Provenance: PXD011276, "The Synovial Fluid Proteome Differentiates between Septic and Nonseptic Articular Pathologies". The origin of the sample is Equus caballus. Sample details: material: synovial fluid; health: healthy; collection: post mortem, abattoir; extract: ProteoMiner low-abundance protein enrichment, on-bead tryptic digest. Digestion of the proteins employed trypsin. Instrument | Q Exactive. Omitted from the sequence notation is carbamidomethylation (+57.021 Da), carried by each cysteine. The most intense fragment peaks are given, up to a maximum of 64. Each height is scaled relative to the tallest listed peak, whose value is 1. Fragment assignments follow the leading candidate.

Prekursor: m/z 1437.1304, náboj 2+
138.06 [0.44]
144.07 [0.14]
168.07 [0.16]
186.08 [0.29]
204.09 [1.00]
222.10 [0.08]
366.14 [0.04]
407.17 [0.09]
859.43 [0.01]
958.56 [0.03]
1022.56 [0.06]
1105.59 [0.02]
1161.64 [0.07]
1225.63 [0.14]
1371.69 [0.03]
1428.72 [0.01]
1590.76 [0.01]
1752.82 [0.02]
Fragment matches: none made
Possible identities: not identified